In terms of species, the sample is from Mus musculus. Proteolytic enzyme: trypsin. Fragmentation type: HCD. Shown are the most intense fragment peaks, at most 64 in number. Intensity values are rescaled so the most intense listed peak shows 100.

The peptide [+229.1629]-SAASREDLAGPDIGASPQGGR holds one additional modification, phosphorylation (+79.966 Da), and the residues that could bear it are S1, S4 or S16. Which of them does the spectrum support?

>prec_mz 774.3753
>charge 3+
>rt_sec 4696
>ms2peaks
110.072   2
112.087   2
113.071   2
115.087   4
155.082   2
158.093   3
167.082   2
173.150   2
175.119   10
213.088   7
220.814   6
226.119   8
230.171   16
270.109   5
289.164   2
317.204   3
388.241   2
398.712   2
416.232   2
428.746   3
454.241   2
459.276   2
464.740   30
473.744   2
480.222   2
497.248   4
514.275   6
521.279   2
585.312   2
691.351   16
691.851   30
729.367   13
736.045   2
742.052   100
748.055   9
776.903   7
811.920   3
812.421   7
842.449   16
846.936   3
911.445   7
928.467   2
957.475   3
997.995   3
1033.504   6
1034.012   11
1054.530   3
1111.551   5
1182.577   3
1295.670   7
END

The ion evidence from b1 at 317.204, b2 at 388.241 and b3 at 459.276 matches a modified S4 and not a modification on S1. What is seen for y8 at 729.367, y9 at 842.449 and y14 at 1295.670 fits S4 and does not fit S16. So it is S4: [+229.1629]-SAAS[+79.9663]REDLAGPDIGASPQGGR.

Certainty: 0.99
Peak annotations:
y1: 175.119
y3: 289.164
y5: 514.275
y8: 729.367
y9: 842.449
y10: 957.475
y11: 1054.530
y12: 1111.551
y13: 1182.577
y14: 1295.670
b1: 317.204
b2: 388.241
b3: 459.276
y1-NH3: 158.093
y5-NH3: 497.248
b7-H3PO4: 928.467
b7-H3PO4²⁺: 464.740
b8-H3PO4²⁺: 521.279
b10-H3PO4²⁺: 585.312
b12-H3PO4²⁺: 691.351
b15-H3PO4²⁺: 811.920
internal AGP: 226.119
internal GPD: 270.109
imm R-NH3: 112.087
cleaved tag: 230.171